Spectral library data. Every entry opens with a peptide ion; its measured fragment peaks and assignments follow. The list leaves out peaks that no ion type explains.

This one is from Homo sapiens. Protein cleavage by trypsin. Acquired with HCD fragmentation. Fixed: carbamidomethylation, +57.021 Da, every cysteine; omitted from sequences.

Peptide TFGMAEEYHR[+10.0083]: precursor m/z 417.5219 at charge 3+
(120.081, 622) [immonium F],
(136.076, 223) [immonium Y],
(161.074, 412) [internal-GM-CO],
(173.091, 62) [internal-AE-CO],
(177.101, 83) [internal-FG-CO],
(185.127, 130) [y1],
(189.069, 276) [internal-GM],
(201.087, 63) [internal-AE],
(205.097, 60) [internal-FG],
(221.129, 999) [a2],
(249.123, 82) [b2],
(260.106, 79) [internal-GMA],
(322.186, 129) [y2],
(389.147, 49) [internal-GMAE],
(407.687, 171) [y6 2+],
(473.211, 43) [y7 2+],
(485.250, 193) [y3],
(501.722, 152) [y8 2+],
(614.292, 248) [y4],
(725.324, 50) [y5-H2O],
(743.335, 287) [y5],
(744.350, 68) [y5 13C],
(796.369, 62) [y6-H2O],
(814.373, 496) [y6]
How sure: 0.99

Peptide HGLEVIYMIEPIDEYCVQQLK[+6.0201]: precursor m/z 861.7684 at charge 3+
(136.076, 862) [immonium Y],
(153.132, 196) [y1],
(183.149, 518) [internal-PI-CO],
(195.087, 135) [b2],
(201.123, 217) [internal-EV-CO],
(211.143, 155) [internal-PI],
(217.136, 114) [internal-MI-CO],
(229.117, 105) [internal-EV],
(243.134, 155) [internal-LE],
(245.130, 105) [internal-MI],
(266.216, 153) [y2],
(326.172, 375) [internal-PID],
(374.176, 106) [internal-MIE],
(388.168, 90) [internal-CVQ],
(394.277, 187) [y3],
(406.719, 332) [b7 2+],
(437.211, 228) [b4],
(455.214, 174) [internal-EPID],
(472.245, 113) [b8 2+],
(504.323, 89) [y4-H2O],
(508.295, 91) [a5],
(522.334, 284) [y4],
(536.283, 348) [b5],
(649.367, 818) [b6],
(699.854, 357) [y11 2+],
(700.357, 393) [y11 2+ 13C],
(781.433, 331) [y6],
(812.429, 855) [b7],
(943.471, 999) [b8],
(1056.554, 273) [b9],
(1185.601, 500) [b10],
(1188.570, 573) [y9]
How sure: 0.99